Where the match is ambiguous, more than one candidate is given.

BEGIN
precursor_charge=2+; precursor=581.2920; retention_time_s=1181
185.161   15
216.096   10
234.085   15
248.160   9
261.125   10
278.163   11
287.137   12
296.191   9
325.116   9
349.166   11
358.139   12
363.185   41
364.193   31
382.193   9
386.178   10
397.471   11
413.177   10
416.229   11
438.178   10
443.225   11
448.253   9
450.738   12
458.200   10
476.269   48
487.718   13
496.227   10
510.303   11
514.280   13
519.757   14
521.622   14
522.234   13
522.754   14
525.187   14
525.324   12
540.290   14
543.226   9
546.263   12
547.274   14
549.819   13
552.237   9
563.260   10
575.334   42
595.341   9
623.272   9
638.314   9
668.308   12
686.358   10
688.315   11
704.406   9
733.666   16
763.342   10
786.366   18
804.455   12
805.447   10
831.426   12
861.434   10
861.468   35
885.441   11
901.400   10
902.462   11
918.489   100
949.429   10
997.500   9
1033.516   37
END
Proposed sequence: (cam)-ADGGTQVIDTK
Posterior probability: 85%
Competing matches: something unlisted (confidence 15%)
PTMs: carbamidomethylation on the N-terminus
Elemental formula: C47H80N14O20
Error: +1.8 ppm
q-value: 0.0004
Organism: Homo sapiens
Measured neutral mass: 1160.569 Da
Residues the ladder does not order: T5-Q6, T10-K11
Interpreted peaks:
| m/z | ion |
|---|---|
| 216.10 | a2 |
| 248.16 | y2 |
| 287.14 | internal-GTQ |
| 358.14 | b4 |
| 363.19 | y3 |
| 450.74 | y9-H2O(2+) |
| 476.27 | y4 |
| 575.33 | y5 |
| 668.31 | b7-H2O |
| 686.36 | y6-NH3 |
| 804.46 | y7 |
| 861.47 | y8 |
| 918.49 | y9 |
| 1033.52 | y10 |

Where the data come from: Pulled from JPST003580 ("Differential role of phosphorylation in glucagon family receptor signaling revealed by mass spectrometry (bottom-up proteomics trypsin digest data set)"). The sample material stems from Homo sapiens. Conditions of this sample: strain: FreeStyle 293-F; material: cells; treatment: glucagon (1-29); dose: 1 µM; time: 10 min. For digestion, trypsin was used.